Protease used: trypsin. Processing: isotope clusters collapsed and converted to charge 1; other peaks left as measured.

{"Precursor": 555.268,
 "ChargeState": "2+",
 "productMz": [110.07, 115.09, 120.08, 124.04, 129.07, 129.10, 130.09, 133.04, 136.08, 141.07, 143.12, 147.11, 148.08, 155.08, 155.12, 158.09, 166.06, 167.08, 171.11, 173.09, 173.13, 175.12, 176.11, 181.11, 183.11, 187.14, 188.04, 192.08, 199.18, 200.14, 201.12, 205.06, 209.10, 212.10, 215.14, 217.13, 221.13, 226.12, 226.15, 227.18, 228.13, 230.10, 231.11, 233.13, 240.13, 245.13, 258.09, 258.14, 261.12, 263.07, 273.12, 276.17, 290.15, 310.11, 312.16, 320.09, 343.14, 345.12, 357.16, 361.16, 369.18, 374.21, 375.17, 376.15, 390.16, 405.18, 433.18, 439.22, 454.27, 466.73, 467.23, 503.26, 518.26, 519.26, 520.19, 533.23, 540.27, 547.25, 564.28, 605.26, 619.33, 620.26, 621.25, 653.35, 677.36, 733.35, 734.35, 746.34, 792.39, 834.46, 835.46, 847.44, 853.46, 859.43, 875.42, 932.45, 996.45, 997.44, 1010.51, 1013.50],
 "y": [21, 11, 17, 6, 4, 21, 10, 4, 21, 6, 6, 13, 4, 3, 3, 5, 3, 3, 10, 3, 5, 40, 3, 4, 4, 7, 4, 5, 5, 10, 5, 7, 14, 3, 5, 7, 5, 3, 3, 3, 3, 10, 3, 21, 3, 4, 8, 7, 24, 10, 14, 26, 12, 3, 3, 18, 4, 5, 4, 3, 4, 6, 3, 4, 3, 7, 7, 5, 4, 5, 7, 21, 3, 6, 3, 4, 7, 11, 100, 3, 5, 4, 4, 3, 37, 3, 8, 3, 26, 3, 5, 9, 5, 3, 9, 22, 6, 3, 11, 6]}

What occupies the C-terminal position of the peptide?
Arginine, written R.

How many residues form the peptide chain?
9 residues long.

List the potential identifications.
LGM(+15.99)DLPYER, almost certain, 99%

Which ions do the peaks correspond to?
mz,ion
136.08,imm. Y
143.12,a2
158.09,y1-NH3
171.11,b2
175.12,y1
320.09,GM(+15.99)D internal
369.18,b4-CH4SO
390.16,PYE internal
405.18,a4
433.18,b4
467.23,y3
547.25,y4-NH3
564.28,y4
677.36,y5
792.39,y6
875.42,y7-CH4SO
932.45,y8-CH4SO
996.45,y8

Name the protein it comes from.
SFRICE_028880 (SFRICE_028880, A0A2H1V2H2, Spodoptera frugiperda), residues 310 to 318 (other genes whose proteins hold it: 2).

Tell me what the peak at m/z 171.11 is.
m/z 171.11 = b2; the first 2 residues (LG), charge 1+.